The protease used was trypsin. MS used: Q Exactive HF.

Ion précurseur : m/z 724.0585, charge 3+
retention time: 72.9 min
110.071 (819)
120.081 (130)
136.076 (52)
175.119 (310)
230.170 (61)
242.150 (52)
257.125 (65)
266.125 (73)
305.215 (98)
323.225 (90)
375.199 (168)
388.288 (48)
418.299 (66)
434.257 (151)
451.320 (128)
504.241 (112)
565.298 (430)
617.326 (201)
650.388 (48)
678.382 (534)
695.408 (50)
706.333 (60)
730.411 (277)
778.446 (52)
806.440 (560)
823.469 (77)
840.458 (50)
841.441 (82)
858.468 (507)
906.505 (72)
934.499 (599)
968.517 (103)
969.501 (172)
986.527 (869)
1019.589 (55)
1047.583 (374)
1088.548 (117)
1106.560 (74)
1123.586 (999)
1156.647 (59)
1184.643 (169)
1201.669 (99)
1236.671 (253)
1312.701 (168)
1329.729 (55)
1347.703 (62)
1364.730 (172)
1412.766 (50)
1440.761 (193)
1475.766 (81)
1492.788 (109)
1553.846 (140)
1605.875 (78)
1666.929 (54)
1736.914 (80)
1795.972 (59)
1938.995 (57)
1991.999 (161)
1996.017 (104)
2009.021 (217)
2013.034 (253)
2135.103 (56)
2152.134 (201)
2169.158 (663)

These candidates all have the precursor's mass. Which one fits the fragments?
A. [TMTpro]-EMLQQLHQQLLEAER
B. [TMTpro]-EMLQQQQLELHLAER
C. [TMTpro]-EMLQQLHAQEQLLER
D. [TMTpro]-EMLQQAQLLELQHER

Answer A: [TMTpro]-EMLQQLHQQLLEAER.

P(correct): 99%
Matched peaks: y1 (175.119), y3 (375.199), y4 (504.241), y5 (617.326), y6 (730.411), y7 (858.468), y8 (986.527), y9 (1123.586), y10 (1236.671), y11 (1364.730), y12 (1492.788), y13 (1605.875), y14 (1736.914), b1 (434.257), b2 (565.298), b3 (678.382), b4 (806.440), b5 (934.499), b6 (1047.583), b7 (1184.643), b8 (1312.701), b9 (1440.761), b10 (1553.846), b11 (1666.929), b12 (1795.972), y7-H2O (840.458), y7-NH3 (841.441), y8-H2O (968.517), y8-NH3 (969.501), y9-NH3 (1106.560), y11-NH3 (1347.703), y12-NH3 (1475.766), a3 (650.388), a4 (778.446), a5 (906.505), a6 (1019.589), a7 (1156.647), a9 (1412.766), internal LQ (242.150), internal QQ (257.125), internal HQ (266.125), imm H (110.071), whole tag (305.215)